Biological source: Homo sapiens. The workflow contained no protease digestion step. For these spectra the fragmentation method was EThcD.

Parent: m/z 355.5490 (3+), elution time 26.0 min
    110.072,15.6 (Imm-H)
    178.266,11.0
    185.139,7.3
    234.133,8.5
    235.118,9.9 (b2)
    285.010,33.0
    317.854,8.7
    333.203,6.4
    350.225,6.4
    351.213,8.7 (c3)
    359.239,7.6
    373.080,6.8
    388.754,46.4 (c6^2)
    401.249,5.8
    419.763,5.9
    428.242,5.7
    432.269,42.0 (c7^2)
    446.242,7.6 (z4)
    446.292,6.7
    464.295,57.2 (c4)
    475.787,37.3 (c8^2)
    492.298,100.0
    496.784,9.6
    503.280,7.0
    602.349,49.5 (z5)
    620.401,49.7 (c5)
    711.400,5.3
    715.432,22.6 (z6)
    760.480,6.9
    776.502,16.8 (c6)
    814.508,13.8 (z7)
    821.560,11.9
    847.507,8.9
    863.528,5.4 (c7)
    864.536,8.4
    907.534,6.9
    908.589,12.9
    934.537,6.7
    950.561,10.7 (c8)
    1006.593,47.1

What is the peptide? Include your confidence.
HPVIRRSSL (0.99)

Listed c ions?
c3, c4, c5, c6, c7 and c8.

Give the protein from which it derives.
E3 ubiquitin-protein ligase HUWE1 (HUWE1, Q7Z6Z7), residues 3440 to 3448.

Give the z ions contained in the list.
z4, z5, z6 and z7.